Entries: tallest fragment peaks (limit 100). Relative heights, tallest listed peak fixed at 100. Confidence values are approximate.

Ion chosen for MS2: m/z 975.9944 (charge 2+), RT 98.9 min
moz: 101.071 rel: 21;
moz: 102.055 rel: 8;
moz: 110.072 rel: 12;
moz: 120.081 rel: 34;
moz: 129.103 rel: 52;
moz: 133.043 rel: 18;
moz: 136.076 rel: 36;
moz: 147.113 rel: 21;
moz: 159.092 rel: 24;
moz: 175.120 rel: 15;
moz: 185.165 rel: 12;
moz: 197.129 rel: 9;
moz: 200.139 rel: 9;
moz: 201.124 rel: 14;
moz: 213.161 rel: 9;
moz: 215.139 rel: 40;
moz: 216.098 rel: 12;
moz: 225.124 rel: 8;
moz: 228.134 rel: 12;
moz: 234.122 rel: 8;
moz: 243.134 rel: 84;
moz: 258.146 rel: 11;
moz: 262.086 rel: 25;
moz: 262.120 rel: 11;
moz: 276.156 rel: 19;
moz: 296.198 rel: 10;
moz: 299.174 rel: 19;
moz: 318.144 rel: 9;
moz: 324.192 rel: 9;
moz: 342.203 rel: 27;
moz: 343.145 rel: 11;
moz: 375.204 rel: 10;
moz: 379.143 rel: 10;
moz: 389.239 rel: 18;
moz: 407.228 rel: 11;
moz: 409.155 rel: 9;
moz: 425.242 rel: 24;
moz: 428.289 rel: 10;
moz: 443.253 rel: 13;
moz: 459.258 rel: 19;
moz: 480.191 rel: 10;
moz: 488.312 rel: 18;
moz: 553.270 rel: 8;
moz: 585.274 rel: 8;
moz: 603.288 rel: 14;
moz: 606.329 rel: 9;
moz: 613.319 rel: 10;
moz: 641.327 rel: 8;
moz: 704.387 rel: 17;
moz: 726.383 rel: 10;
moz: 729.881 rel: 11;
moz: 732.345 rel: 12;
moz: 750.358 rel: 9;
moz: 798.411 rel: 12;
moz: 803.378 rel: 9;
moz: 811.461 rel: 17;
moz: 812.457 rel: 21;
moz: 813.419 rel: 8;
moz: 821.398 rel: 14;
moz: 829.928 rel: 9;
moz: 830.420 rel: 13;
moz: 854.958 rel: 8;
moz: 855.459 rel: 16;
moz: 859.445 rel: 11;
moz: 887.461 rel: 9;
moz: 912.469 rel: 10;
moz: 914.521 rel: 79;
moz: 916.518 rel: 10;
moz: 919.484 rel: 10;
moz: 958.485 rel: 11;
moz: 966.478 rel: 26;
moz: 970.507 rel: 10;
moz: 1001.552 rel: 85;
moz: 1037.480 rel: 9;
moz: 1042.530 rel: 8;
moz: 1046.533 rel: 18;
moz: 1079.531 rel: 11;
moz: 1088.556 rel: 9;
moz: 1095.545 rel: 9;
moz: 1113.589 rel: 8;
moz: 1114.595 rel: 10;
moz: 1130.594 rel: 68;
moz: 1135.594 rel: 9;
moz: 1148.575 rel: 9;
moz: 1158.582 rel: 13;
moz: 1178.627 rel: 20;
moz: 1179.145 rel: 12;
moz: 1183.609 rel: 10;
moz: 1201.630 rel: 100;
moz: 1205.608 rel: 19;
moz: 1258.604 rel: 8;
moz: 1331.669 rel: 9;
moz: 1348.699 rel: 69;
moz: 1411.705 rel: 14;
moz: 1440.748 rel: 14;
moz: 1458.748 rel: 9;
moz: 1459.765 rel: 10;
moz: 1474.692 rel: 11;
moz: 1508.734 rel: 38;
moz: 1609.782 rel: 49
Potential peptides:
- ELVTC[+57.0215]FAESPLSEVIEK (firm)
PTMs: carbamidomethylation on C5
Formula: C86H139N19O30S
Calculated monoisotopic mass: 1949.9656 Da
Error: +4.4 ppm
Backbone bonds with an ion: 13 of 16
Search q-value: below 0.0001
Labelled peaks:
147.113,y(1)
276.156,y(2)
389.239,y(3)
488.312,y(4)
704.387,y(6)
914.521,y(8)
1001.552,y(9)
1130.594,y(10)
1201.630,y(11)
1348.699,y(12)
1508.734,y(13)
1609.782,y(14)
243.134,b(2)
342.203,b(3)
443.253,b(4)
603.288,b(5)
750.358,b(6)
821.398,b(7)
129.103,y(1)-H2O
258.146,y(2)-H2O
1183.609,y(11)-H2O
1331.669,y(12)-NH3
225.124,b(2)-H2O
324.192,b(3)-H2O
425.242,b(4)-H2O
585.274,b(5)-H2O
732.345,b(6)-H2O
803.378,b(7)-H2O
102.055,a(1)
215.139,a(2)
185.165,int. LV-CO
201.124,int. VT
213.161,int. LV
262.086,int. TC[+57.0215]
379.143,int. C[+57.0215]FA
409.155,int. TC[+57.0215]F
480.191,int. TC[+57.0215]FA
120.081,F immonium
133.043,C(cam) immonium

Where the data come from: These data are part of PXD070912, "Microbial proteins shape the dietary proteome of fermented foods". Experimental condition: material: tempeh; extract: SDS lysate, S-Trap tryptic peptides. Protease: trypsin. The spectra come from Orbitrap Exploris 480, and fragmentation was by HCD.